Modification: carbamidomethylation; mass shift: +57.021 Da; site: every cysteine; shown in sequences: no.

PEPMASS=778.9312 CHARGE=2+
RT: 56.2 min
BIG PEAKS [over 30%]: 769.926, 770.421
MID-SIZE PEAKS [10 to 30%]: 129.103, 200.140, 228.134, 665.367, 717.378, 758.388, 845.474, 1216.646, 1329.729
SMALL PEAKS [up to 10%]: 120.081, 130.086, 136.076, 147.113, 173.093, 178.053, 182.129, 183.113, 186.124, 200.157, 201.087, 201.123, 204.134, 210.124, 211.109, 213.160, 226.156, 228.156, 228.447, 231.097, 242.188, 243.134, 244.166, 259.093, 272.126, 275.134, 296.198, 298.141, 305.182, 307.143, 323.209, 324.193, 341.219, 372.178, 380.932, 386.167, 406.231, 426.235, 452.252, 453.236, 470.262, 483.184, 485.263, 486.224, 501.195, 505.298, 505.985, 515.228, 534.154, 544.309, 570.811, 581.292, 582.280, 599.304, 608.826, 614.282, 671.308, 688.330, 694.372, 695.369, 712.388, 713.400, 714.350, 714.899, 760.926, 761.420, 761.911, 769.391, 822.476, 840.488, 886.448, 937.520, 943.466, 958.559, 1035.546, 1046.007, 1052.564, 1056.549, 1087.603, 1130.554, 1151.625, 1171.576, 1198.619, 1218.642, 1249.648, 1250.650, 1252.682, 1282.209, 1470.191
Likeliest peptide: QVIEELKPDVTTGK
Match confidence: confident, 99%
Alternative assignments: none
Modifications: none
Elemental formula: C68H117N17O24
Monoisotopic mass: 1555.8457 Da
Cleavages seen: 12 of 13
Protein's organism: Pristionchus pacificus
Residues whose order the peaks leave open: P8-D9
Identified fragments:
147.113: y1
204.134: y2
305.182: y3
406.231: y4
505.298: y5
717.378: y7
845.474: y8
958.559: y9
1087.603: y10
544.309: y10^2
1216.646: y11
608.826: y11^2
1329.729: y12
665.367: y12^2
714.899: y13^2
228.134: b2
341.219: b3
470.262: b4
599.304: b5
712.388: b6
840.488: b7
1052.564: b9
1151.625: b10
1252.682: b11
129.103: y1-H2O
130.086: y1-NH3
186.124: y2-H2O
210.124: b2-H2O
211.109: b2-NH3
323.209: b3-H2O
324.193: b3-NH3
452.252: b4-H2O
453.236: b4-NH3
581.292: b5-H2O
582.280: b5-NH3
694.372: b6-H2O
695.369: b6-NH3
822.476: b7-H2O
1035.546: b9-NH3
200.140: a2
769.926: precursor-H2O^2
770.421: precursor-NH3^2
183.113: int. VT-H2O
201.123: int. VT
213.160: int. VI
226.156: int. KP
231.097: int. EE-CO
242.188: int. LK
243.134: int. IE
259.093: int. EE
372.178: int. IEE
485.263: int. IEEL

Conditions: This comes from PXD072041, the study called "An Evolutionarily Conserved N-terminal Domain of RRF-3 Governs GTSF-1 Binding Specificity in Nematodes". The study covers Caenorhabditis briggsae and Pristionchus pacificus. The sample: material: whole animals (gravid adults); genotype: wild type; treatment: IgG control (rabbit IgG); time: adult; extract: immunoprecipitation. The protein sample was treated with trypsin for digestion. Instrument = Q Exactive Plus; fragmentation = HCD.